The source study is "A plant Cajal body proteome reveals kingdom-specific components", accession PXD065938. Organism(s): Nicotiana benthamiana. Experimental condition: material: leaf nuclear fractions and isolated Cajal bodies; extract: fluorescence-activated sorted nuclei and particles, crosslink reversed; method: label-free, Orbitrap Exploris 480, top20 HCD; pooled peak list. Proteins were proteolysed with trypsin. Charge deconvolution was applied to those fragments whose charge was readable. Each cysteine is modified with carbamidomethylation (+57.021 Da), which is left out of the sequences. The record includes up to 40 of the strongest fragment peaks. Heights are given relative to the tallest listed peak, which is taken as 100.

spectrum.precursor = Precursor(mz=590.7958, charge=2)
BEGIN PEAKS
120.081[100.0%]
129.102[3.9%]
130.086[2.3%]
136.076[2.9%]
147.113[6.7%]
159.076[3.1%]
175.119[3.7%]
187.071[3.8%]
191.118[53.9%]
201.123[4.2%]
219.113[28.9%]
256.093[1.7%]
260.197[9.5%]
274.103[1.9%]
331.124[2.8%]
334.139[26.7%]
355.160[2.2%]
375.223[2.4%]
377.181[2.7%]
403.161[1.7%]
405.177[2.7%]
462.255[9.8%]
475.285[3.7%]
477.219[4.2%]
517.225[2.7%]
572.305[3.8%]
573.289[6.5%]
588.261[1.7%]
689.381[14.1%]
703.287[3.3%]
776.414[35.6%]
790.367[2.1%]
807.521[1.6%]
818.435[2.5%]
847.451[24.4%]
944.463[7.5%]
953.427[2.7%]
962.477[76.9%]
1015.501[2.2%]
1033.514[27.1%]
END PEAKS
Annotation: 147.113 [y1 +K] | 260.197 [y2 +I] | 375.223 [y3 +D] | 462.255 [y4 +S] | 689.381 [y6 +VQ] | 776.414 [y7 +S] | 847.451 [y8 +A] | 962.477 [y9 +D] | 1033.514 [y10 +A] | 219.113 [b2 +FA] | 334.139 [b3 +D] | 405.177 [b4 +A] | 129.102 [y1-H2O] | 130.086 [y1-NH3] | 572.305 [y5-H2O] | 573.289 [y5-NH3] | 944.463 [y9-H2O] | 1015.501 [y10-H2O] | 191.118 [a2] | 377.181 [a4] | 159.076 [internal AS] | 187.071 [internal AD] | 256.093 [internal DAS-H2O] | 274.103 [internal DAS] | 331.124 [internal QSD] | 120.081 [immonium F]
Call: FADASVQSDIK
How sure: confident, 99%
Next best: n/a
Modifications: none; Chemical formula: C51H81N13O19; Bond coverage: 9 of 10; Precursor neutral mass: 1179.577 Da